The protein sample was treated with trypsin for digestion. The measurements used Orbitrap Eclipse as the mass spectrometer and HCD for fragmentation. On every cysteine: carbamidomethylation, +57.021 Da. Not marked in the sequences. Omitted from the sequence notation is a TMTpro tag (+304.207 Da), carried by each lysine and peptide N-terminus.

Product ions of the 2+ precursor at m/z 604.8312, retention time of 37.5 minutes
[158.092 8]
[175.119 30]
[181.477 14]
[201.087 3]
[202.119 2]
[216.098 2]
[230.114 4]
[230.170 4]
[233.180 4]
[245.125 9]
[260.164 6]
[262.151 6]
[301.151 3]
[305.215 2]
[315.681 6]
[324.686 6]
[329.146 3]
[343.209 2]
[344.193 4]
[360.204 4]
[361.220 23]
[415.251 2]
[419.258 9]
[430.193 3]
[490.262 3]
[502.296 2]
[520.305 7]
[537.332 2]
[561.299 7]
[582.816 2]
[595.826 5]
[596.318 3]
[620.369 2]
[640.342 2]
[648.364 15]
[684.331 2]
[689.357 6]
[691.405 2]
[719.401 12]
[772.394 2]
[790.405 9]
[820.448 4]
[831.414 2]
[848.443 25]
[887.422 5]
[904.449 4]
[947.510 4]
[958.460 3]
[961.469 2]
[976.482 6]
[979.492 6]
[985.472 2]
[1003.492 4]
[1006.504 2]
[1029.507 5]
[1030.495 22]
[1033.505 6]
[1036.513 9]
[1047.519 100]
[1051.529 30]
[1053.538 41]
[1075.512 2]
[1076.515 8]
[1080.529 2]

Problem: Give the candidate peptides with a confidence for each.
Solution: {"NTQAEVSR": "99%"}

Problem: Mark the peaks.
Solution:
  175.119 y1 +R
  262.151 y2 +S
  361.220 y3 +V
  490.262 y4 +E
  561.299 y5 +A
  689.357 y6 +Q
  790.405 y7 +T
  419.258 b1 +N
  520.305 b2 +T
  648.364 b3 +Q
  719.401 b4 +A
  848.443 b5 +E
  947.510 b6 +V
  158.092 y1-NH3
  245.125 y2-NH3
  343.209 y3-H2O
  344.193 y3-NH3
  772.394 y7-H2O
  502.296 b2-H2O
  831.414 b5-NH3
  620.369 a3
  691.405 a4
  820.448 a5
  595.826 precursor-H2O++
  596.318 precursor-NH3++
  301.151 internal TQA
  329.146 internal QAE
  430.193 internal TQAE
  305.215 tag ion

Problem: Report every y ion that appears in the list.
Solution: y1, y2, y3, y4, y5, y6 and y7.